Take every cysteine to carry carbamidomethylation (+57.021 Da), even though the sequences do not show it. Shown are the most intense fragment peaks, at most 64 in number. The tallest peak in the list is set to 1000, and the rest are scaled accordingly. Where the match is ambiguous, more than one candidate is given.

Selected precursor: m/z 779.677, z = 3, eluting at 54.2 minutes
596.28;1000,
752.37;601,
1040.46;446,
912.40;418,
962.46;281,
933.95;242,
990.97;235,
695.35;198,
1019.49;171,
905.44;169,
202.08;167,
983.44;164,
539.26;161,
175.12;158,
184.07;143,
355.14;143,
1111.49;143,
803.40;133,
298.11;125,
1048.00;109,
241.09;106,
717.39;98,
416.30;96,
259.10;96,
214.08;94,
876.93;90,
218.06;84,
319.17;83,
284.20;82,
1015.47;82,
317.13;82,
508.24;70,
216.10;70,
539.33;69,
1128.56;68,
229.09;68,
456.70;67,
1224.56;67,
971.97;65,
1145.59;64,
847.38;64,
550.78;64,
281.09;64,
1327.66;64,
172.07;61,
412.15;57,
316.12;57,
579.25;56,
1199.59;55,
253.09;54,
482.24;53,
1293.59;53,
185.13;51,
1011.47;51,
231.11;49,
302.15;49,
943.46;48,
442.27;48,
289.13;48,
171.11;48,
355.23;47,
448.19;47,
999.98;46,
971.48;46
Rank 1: SGGGGGGGFGRVS(ph)LAGACGVGGYGSR, almost certain, 98%
Modified residues: phosphorylation on S13 | Formula: C92H146N33O35PS | Matched intensity: 86% | Bond coverage: 15 of 25 | Source protein: Keratin, type II cytoskeletal 5 (KRT5, P13647) | Location: 38-63 | Observed mass: 2336.009 Da
Annotated peaks:
ion	m/z
internal-GGG	172.07
y1	175.12
b3-H2O	184.07
internal-LA	185.13
b3	202.08
internal-CG	218.06
internal-GGGG	229.09
a4	231.11
b4-H2O	241.09
internal-S(ph)L-CO	253.09
b4	259.10
internal-S(ph)L	281.09
b5-H2O	298.11
y3-NH3	302.15
b5	316.12
internal-CGV	317.13
y3	319.17
b6-H2O	355.14
b7-H2O	412.15
y9-NH3++	448.19
y9++	456.70
y4	482.24
b13-H3PO4++	508.24
y5	539.26
y6-NH3	579.25
y6	596.28
y7	695.35
y8	752.37
y17-H3PO4++	803.40
b11	847.38
y18-H3PO4++	876.93
y19-H3PO4++	905.44
y9	912.40
y20-H3PO4++	933.95
y21-H3PO4++	962.46
y10	983.44
y22-H3PO4++	990.97
b13-H3PO4	1015.47
y23-H3PO4++	1019.49
y11	1040.46
y24-H3PO4++	1048.00
y12	1111.49
b14-H3PO4	1128.56
b15-H3PO4	1199.59
y14-H3PO4	1293.59
b17-H3PO4	1327.66

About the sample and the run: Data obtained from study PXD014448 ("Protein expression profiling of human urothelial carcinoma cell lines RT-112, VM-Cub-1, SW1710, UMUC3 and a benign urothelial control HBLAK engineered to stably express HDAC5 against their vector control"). Sample origin: Homo sapiens. Experimental condition: strain: HBLAK; material: cultured cells; genotype: empty vector control; health: benign urothelial; medium: CnT-Prime epithelial culture medium. Digest: trypsin. Instrument used: Q Exactive. Fragmentation used: HCD.